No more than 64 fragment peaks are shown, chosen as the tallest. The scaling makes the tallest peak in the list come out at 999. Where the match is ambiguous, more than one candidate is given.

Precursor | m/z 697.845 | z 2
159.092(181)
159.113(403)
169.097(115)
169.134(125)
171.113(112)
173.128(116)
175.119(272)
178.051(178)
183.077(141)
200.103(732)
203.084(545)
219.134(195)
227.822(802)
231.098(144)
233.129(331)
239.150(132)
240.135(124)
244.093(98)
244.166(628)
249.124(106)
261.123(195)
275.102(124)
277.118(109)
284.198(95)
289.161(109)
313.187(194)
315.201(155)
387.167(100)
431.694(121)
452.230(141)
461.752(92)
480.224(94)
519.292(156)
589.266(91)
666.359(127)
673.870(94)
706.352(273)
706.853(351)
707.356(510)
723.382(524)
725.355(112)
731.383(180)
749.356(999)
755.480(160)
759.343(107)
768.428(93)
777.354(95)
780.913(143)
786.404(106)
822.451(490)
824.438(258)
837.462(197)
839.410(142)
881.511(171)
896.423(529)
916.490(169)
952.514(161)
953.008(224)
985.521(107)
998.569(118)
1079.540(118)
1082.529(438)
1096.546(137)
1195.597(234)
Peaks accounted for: 175.119 y1; 289.161 y2; 749.356 y6; 896.423 y7; 1195.597 y9; 200.103 b2; 313.187 b3; 183.077 b2-NH3; 159.092 immonium W
Peptide call: AQIWFPAYENR (confident)
Modifications: none | Monoisotopic mass: 1393.6779 Da | Intensity explained: 23% | Measured neutral mass: 1393.675 Da | Order taken from the database: A1-Q2, P6-E9

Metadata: Digestion enzyme: trypsin. Mass spectrometer used: Orbitrap Exploris 240.